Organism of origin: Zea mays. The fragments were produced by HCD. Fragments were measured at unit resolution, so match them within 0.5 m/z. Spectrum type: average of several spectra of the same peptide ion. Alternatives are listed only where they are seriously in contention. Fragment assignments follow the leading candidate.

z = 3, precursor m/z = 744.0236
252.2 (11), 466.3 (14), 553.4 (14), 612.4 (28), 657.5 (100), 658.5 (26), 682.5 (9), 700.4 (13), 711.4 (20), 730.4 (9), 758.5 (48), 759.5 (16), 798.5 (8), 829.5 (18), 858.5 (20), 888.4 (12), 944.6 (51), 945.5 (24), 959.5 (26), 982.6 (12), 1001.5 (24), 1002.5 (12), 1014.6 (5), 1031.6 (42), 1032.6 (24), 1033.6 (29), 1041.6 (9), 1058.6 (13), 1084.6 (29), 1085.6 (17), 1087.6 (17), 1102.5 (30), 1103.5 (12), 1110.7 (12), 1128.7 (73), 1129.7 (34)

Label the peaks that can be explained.
y5	657.5
y6	758.5
y7	944.6
y8	1031.6
y9	1128.7
b4	466.3
b5	553.4
b6	700.4
b7	829.5
b9	1001.5
b10	1102.5
y8-NH3	1014.6
y9-H2O	1110.7
b6-H2O	682.5
b10-H2O	1084.6
b18-H2O++	1033.6
y5 iso1	658.5
y6 iso1	759.5
y7 iso1	945.5
b9 iso1	1002.5
y8 iso1	1032.6
b10-H2O iso1	1085.6
b10 iso1	1103.5
y9 iso1	1129.7

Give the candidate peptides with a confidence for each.
  LTHNSFEDGTPSWTPYHLK: 0.99

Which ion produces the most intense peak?
For m/z 657.5, the assignment is y5: the last 5 residues (PYHLK), charge 1+.

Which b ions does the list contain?
b4, b5, b6, b7, b9 and b10.

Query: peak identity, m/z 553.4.
m/z 553.4 is due to b5, that is, the first 5 residues (LTHNS), charge 1+.

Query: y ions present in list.
y5, y6, y7, y8 and y9.